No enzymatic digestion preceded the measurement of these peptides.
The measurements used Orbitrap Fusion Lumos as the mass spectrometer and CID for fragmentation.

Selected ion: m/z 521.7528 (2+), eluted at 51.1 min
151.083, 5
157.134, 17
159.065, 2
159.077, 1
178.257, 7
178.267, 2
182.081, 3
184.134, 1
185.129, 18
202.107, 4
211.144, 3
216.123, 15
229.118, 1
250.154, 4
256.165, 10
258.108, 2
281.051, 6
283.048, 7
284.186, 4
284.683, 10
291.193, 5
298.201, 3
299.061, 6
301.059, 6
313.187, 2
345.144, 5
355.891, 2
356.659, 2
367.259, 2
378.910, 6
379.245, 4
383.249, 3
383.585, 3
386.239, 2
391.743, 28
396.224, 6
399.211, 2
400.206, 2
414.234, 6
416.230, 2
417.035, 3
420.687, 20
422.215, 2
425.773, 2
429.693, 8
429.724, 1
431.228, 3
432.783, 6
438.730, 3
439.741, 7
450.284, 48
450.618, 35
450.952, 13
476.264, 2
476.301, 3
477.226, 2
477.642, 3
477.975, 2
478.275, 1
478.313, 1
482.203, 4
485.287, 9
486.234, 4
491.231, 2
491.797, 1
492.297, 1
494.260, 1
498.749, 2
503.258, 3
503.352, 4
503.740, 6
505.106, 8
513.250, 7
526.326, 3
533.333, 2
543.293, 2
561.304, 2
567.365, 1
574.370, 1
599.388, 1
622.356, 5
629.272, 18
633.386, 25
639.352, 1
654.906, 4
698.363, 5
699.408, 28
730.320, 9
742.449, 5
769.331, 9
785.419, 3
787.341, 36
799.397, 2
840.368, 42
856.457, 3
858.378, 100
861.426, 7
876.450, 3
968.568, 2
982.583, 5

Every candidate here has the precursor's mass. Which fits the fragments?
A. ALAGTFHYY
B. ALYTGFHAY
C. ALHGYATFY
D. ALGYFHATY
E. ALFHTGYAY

A

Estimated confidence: very high, 99%
Labelled peaks:
- a2, 157.134
- internal GT, 159.077
- y1, 182.081
- b2, 185.129
- b3, 256.165
- b4, 313.187
- y2, 345.144
- y5-18^2+, 356.659
- a5, 386.239
- b5-18, 396.224
- b5, 414.234
- y7-18^2+, 420.687
- b8-18^2+, 422.215
- y7^2+, 429.693
- y8-18^2+, 477.226
- y3, 482.203
- y8^2+, 486.234
- b6-18, 543.293
- b6, 561.304
- y4, 629.272
- b7, 698.363
- y5, 730.320
- y6-18, 769.331
- y6, 787.341
- y7-18, 840.368
- y7, 858.378
- b8, 861.426